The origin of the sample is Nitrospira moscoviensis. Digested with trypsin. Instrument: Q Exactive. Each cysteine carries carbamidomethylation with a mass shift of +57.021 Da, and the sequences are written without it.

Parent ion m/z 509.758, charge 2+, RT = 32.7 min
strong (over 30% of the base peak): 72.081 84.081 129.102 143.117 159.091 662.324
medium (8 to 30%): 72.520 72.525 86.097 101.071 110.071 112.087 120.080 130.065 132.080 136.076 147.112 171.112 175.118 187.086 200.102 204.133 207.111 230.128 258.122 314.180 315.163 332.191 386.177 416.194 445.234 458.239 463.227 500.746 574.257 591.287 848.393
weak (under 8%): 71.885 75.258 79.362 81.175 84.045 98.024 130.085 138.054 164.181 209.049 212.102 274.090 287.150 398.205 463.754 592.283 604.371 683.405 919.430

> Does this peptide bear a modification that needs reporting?
The answer is no.

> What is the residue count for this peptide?
9 amino acid residues.

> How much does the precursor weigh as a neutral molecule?
The expression (m/z − 1.00728) × 2 evaluates to 1017.501 Da.

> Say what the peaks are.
[(72.081, "immonium V"), (84.045, "immonium Q-NH3"), (84.081, "immonium K-NH3"), (101.071, "immonium Q"), (129.102, "y(1)-H2O"), (130.085, "y(1)-NH3"), (143.117, "a(2)"), (147.112, "y(1)"), (159.091, "immonium W"), (171.112, "b(2)"), (200.102, "internal-AQ"), (204.133, "y(2)"), (230.128, "internal-AW-CO"), (258.122, "internal-AW"), (314.180, "y(3)-H2O"), (315.163, "y(3)-NH3"), (332.191, "y(3)"), (386.177, "internal-WAQ"), (416.194, "y(7)-NH3^2"), (463.227, "y(4)"), (500.746, "precursor-H2O^2"), (574.257, "y(5)-NH3"), (591.287, "y(5)"), (662.324, "y(6)"), (848.393, "y(7)"), (919.430, "y(8)")]

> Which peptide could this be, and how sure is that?
VAWAQMQGK
Assignment confidence: 0.99

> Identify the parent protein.
Potassium channel domain-containing protein (NITMOv2_1356, A0A0K2GA84), residues 152 to 160.

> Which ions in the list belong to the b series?
b2.

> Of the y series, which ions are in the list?
y1, y2, y3, y4, y5, y6, y7 and y8.